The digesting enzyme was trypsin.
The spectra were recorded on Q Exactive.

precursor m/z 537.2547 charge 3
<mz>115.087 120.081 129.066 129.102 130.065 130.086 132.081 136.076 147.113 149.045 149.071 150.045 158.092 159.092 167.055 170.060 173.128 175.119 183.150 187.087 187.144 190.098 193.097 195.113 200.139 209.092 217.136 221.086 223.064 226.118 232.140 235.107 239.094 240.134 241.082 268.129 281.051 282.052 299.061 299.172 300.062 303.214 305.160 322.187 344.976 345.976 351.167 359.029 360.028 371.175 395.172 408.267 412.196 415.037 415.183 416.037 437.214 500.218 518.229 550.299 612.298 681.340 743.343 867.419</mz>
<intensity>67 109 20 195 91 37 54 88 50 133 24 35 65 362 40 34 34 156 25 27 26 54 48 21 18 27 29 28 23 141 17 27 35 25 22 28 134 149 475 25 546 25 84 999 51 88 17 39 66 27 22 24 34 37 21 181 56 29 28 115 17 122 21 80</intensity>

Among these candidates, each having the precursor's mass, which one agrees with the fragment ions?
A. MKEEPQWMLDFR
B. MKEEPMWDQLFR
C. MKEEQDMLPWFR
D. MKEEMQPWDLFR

Option A. Matching b and y ions: 8 for A, 3 for B, 3 for C and 4 for D.

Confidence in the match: near certain, 99%
Interpreted peaks: 120.08 is imm F; 158.09 is y_1-NH3; 159.09 is imm W; 175.12 is y_1; 305.16 is y_2-NH3; 322.19 is y_2; 371.18 is b_3-H2O; 412.20 is int. PQW; 437.21 is y_3; 500.22 is b_4-H2O; 518.23 is b_4; 550.30 is y_4; 681.34 is y_5; 743.34 is b_6; 867.42 is y_6